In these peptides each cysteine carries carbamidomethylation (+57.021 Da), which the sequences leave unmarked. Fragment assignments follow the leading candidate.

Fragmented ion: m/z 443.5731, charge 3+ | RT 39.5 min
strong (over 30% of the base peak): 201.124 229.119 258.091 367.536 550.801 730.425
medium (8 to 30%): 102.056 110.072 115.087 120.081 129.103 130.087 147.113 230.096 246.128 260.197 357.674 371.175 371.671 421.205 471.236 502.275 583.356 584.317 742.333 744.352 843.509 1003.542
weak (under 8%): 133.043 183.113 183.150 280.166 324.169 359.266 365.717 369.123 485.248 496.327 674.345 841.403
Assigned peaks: 147.113 (y1 +K) | 260.197 (y2 +I) | 359.266 (y3 +V) | 496.327 (y4 +H) | 583.356 (y5 +S) | 730.425 (y6 +F) | 365.717 (y6++) | 843.509 (y7 +I) | 1003.542 (y8 +C) | 502.275 (y8++) | 550.801 (y9++ +P) | 367.536 (y9+++) | 229.119 (b2 +VE) | 129.103 (y1-H2O) | 130.087 (y1-NH3) | 201.124 (a2) | 230.096 (int. PC-CO) | 258.091 (int. PC) | 324.169 (int. SHV) | 371.175 (int. PCI) | 471.236 (int. FSHV) | 485.248 (int. IFSH) | 742.333 (int. PCIFSH) | 102.056 (immonium E) | 110.072 (immonium H) | 120.081 (immonium F) | 133.043 (immonium C(cam))
Top candidate: VEPCIFSHVIK
Est. probability: 99%
Modified residues: only the fixed ones
Elemental formula: C61H97N15O16S
Backbone bonds with an ion: 9 of 10
Species: Photorhabdus laumondii
Observed mass: 1327.697 Da
Stretches of unproven order: V1-E2

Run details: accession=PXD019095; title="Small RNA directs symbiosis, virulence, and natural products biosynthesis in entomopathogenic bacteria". organism=Photorhabdus laumondii. Protease used: trypsin. Instrument: Q Exactive.